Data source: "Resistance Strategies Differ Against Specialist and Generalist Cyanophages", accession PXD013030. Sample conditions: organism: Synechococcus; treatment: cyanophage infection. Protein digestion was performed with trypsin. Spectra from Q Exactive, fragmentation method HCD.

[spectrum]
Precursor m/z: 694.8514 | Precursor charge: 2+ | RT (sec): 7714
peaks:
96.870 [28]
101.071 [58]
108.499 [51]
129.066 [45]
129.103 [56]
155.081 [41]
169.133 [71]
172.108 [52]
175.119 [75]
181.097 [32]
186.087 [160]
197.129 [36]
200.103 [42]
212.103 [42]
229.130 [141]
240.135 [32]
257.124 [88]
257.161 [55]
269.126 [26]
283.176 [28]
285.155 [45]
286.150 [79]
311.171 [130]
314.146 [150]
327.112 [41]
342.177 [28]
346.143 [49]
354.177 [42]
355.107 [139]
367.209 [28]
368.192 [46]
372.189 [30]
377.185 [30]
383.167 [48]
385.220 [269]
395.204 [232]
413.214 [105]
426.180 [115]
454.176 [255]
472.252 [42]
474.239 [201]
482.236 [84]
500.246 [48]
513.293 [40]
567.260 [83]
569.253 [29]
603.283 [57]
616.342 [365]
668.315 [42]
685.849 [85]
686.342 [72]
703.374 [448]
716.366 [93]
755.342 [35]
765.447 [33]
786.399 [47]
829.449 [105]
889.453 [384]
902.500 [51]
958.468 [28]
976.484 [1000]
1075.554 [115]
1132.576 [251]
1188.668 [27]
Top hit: GAGAGVSWSPSSGLR [very high]
Calculated monoisotopic mass: 1387.6844 Da | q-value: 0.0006 | Precursor neutral mass: 1387.688 Da
Peak assignments: 101.071: a2 | 129.066: b2 | 175.119: y1 | 186.087: b3 | 200.103: internal-AGA | 229.130: a4 | 257.124: b4 | 285.155: internal-GAGV | 286.150: a5 | 314.146: b5 | 385.220: a6 | 395.204: b6-H2O | 413.214: b6 | 472.252: a7 | 482.236: b7-H2O | 500.246: b7 | 616.342: y6 | 668.315: b8-H2O | 685.849: prec-H2O++ | 686.342: prec-NH3++ | 703.374: y7 | 755.342: b9-H2O | 889.453: y8 | 958.468: y9-H2O | 976.484: y9 | 1075.554: y10 | 1132.576: y11